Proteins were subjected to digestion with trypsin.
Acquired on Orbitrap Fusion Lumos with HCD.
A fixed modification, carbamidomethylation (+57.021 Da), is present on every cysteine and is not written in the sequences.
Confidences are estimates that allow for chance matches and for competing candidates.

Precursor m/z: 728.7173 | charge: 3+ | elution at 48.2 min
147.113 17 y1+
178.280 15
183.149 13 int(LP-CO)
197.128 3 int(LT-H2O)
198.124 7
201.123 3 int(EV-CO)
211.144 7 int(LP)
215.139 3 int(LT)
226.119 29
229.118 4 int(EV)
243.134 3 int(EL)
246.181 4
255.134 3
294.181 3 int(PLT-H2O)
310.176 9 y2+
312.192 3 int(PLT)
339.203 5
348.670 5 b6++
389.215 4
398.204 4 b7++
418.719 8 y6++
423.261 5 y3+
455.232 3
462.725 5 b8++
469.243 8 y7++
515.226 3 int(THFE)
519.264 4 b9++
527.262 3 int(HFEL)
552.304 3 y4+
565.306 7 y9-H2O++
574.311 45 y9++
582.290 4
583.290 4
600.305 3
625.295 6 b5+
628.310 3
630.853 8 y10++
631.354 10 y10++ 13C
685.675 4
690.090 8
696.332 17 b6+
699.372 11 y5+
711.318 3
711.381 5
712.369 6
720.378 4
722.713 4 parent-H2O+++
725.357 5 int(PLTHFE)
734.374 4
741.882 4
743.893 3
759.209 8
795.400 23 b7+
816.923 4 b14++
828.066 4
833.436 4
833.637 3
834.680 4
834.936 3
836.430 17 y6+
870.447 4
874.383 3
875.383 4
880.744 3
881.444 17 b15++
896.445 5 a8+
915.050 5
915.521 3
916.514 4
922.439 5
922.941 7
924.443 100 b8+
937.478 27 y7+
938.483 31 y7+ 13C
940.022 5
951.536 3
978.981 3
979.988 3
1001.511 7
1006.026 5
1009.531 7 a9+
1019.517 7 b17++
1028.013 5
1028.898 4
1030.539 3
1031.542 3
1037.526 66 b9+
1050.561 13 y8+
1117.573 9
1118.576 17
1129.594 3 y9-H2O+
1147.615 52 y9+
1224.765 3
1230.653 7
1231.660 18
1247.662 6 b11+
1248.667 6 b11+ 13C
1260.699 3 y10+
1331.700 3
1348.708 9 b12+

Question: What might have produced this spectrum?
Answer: (pyro)-QEVREAVELPLTHFELYK
Confidence: 0.99

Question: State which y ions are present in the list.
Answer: y1, y2, y3, y4, y5, y6, y7, y8, y9 and y10.

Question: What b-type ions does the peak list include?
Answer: b5, b6, b7, b8, b9, b11, b12, b14, b15 and b17.

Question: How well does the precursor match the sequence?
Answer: Against the calculated m/z of 728.7160, the error is +1.7 ppm.